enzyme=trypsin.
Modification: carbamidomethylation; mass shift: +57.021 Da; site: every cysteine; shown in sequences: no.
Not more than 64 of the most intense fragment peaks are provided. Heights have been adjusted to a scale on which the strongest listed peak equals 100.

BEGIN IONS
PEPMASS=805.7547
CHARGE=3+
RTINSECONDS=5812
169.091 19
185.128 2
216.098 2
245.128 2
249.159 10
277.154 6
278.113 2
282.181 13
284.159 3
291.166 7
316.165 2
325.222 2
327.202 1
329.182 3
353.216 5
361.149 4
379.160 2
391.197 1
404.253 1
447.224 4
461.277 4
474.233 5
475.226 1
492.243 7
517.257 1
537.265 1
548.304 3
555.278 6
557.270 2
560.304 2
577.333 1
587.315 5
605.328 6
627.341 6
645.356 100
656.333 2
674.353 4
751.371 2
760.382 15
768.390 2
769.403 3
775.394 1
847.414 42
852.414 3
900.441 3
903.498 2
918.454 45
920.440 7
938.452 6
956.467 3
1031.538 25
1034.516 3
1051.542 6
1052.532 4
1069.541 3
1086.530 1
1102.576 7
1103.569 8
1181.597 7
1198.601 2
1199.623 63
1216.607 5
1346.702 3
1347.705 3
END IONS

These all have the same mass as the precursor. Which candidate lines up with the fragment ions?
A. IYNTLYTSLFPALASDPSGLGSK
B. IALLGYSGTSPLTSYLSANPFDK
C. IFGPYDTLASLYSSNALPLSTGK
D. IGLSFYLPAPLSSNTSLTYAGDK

A. The counts of b and y ions that match are 20 for A, 1 for B, 0 for C and 0 for D.

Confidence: 0.99
Interpreted peaks:
185.128  AL internal
216.098  NT internal
245.128  FP internal
249.159  a2
277.154  b2
278.113  YN internal
282.181  PAL internal
291.166  y3
316.165  FPA internal
329.182  NTL internal
353.216  PALA internal
361.149  YNT-H2O internal
379.160  YNT internal
391.197  b3
404.253  y4
461.277  y5
474.233  b4-H2O
475.226  b4-NH3
492.243  b4
548.304  y6
555.278  PALASD internal
577.333  a5
587.315  b5-H2O
605.328  b5
627.341  y7-H2O
645.356  y7
751.371  b6-NH3
760.382  y8
768.390  b6
847.414  y9
852.414  b7-NH3
900.441  y10-H2O
918.454  y10
938.452  b8-H2O
956.467  b8
1031.538  y11
1051.542  b9-H2O
1052.532  b9-NH3
1069.541  b9
1102.576  y12
1181.597  y13-H2O
1198.601  b10-H2O
1199.623  y13
1216.607  b10
1346.702  y14
1347.705  y14 iso1